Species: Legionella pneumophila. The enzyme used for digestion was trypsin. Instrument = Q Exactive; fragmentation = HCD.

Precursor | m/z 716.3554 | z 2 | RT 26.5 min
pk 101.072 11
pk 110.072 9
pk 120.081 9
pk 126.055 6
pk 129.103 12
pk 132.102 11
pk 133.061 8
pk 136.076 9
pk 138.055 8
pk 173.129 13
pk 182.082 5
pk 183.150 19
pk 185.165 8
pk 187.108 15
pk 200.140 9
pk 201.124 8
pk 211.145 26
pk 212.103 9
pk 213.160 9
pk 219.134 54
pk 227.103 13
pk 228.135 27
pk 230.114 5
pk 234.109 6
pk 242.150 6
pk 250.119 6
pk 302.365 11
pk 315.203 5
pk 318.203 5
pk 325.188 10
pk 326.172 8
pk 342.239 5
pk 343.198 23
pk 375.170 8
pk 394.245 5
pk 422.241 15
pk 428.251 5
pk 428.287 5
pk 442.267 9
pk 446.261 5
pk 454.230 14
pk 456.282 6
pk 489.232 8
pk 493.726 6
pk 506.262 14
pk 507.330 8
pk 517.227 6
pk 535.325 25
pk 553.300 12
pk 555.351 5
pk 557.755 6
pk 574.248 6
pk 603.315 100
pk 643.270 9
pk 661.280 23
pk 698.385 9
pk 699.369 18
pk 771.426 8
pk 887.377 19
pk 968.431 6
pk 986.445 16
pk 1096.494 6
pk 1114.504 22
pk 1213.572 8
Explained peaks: y2 = 219.13; b7 = 661.28; b11 = 1114.50; b9 = 887.38; b10 = 986.45; int(PEVQ) = 454.23; int(PEVQV) = 553.30; y1 = 132.10; immonium Q = 101.07; b7-H2O = 643.27; int(PEV) = 326.17; a5 = 489.23; b12 = 1213.57; y2-H2O = 201.12; y7 = 771.43; b5 = 517.23; b11 2+ = 557.76; b6 = 574.25; b10-H2O = 968.43; b11-H2O = 1096.49; b10 2+ = 493.73; y4-H2O = 428.25; y3 = 318.20; y4 = 446.26
Best hit: GDKDTGSPEVQVSL, 0.99
Mods: none
Formula: C59H98N16O25
Monoisotopic mass: 1430.6889 Da
Cleavages seen: 8 of 13
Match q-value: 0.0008
Species: Legionella pneumophila
Peptide ends: one end was not made by the enzyme